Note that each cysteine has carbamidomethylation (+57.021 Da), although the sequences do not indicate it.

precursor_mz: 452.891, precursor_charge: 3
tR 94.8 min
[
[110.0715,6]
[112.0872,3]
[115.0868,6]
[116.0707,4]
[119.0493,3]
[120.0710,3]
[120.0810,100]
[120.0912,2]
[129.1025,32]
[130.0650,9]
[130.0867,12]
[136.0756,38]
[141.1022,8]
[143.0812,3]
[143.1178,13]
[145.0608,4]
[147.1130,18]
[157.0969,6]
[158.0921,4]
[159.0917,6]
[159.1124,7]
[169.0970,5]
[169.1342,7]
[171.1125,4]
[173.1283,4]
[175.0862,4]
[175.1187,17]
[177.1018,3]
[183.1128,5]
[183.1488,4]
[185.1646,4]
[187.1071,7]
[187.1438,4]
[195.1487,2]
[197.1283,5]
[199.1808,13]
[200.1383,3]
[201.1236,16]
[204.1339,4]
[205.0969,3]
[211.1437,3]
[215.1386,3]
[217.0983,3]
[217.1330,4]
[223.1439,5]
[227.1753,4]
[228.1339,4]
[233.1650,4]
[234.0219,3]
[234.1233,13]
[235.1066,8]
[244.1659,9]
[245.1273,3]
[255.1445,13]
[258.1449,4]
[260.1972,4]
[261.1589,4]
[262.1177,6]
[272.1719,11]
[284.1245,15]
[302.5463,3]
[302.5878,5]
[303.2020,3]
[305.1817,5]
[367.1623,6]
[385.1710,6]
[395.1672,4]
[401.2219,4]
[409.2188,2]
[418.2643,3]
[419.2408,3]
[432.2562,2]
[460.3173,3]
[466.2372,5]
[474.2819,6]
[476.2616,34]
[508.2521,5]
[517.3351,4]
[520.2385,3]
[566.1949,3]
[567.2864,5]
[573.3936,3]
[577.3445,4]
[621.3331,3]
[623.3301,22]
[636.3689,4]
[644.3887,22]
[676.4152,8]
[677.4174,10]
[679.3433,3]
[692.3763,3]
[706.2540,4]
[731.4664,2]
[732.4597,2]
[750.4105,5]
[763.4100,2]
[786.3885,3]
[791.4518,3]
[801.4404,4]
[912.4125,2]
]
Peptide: VSPADTYFGFPR (near certain)
Mods: none | Calculated mass: 1355.6510 Da | Matched intensity: 39% | Bonds covered: 7 of 11 | Taxon: Tenebrio molitor
What each peak is: 175.1187 [y1] | 272.1719 [y2] | 419.2408 [y3] | 476.2616 [y4] | 623.3301 [y5] | 786.3885 [y6] | 187.1071 [b2] | 158.0921 [y1-NH3] | 255.1445 [y2-NH3] | 169.0970 [b2-H2O] | 159.1124 [a2] | 284.1245 [internal PAD] | 385.1710 [internal PADT] | 112.0872 [imm R-NH3] | 120.0810 [imm F] | 136.0756 [imm Y]

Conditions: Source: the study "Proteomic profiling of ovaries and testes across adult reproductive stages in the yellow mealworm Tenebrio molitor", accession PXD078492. The sample material stems from Tenebrio molitor. Gonad proteins digested to peptides; EASY-nLC 1200 with C18 trap and 15 cm analytical column, 120-min gradient, Q Exactive HF, data-dependent acquisition. Experimental condition: material: ovary; time: 1 days post-eclosion. Proteolytic enzyme: trypsin. Instrument = Q Exactive HF; fragmentation = HCD.